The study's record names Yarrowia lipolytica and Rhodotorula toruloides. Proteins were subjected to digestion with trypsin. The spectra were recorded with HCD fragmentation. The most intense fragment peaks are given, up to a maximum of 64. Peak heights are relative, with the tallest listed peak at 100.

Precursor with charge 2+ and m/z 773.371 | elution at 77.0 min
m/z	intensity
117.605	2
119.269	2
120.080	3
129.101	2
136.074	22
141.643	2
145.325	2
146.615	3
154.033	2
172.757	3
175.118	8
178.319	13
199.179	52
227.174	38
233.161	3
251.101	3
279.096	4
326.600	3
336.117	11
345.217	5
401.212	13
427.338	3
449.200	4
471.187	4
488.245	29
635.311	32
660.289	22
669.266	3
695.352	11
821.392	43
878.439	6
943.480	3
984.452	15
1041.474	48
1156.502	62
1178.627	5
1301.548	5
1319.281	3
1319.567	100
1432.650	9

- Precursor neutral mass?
  A neutral mass of 1544.727 Da follows from (m/z − 1.00728) × 2.

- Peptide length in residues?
  Its length is 12 residues.

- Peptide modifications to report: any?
  Yes, it is modified: deamidation on N4.

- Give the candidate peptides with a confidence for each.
  1. ILYN[+0.9840]GYWFSPER (confidence 0.99)

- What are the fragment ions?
  1319.567 y10 | 1156.502 y9 | 199.179 a2 | 1041.474 y8 | 821.392 y6 | 227.174 b2 | 635.311 y5 | 488.245 y4 | 136.074 imm Y | 660.289 y10++ | 984.452 y7 | 401.212 y3 | 336.117 int. YN[+0.9840]G | 1432.650 y11 | 175.118 y1 | 1301.548 y10-H2O | 279.096 int. YN[+0.9840] | 449.200 int. LYN[+0.9840]G | 120.080 imm F | 251.101 int. YN[+0.9840]-CO

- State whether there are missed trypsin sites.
  No, none.

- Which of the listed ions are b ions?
  b2.

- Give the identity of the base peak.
  The annotation at m/z 1319.567 is y10, which stands for the last 10 residues (YNGYWFSPER), charge 1+.

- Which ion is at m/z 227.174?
  m/z 227.174: b2, the first 2 residues (IL), charge 1+.